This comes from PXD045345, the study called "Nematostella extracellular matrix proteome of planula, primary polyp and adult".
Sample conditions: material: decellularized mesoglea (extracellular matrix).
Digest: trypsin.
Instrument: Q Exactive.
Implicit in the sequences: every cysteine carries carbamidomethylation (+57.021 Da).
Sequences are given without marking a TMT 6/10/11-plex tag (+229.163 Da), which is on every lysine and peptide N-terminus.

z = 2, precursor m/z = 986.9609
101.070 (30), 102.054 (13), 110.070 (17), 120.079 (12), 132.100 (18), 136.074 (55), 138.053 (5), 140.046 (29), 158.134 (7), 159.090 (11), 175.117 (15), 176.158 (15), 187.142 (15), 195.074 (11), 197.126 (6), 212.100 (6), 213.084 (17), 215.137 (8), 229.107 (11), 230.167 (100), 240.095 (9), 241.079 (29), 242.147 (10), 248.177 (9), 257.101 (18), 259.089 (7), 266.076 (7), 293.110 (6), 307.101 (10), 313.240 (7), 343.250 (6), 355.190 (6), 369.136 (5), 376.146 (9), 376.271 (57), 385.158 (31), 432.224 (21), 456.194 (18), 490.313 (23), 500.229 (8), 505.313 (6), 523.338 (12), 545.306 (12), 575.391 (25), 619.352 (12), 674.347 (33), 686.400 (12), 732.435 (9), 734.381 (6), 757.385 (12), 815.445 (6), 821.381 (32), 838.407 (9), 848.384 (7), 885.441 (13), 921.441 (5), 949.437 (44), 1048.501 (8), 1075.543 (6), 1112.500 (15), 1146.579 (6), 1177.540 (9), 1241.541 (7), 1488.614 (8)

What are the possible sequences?
SDLEM[+15.9949]QYETLQEEL - very high, 99%

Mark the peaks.
intact tag (230.167), imm Y (136.074), b6 (949.437), b4 (674.347), b5 (821.381), imm Q (101.070), b2 (432.224), y1 (132.100), b7 (1112.500), b6-CH4SO (885.441), imm E (102.054), b3 (545.306), b5-CH4SO (757.385), b8-CH4SO (1177.540), y4-H2O (500.229), b7-CH4SO (1048.501), b8 (1241.541), a6 (921.441)

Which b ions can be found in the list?
b2, b3, b4, b5, b6, b7 and b8.

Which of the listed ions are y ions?
y1.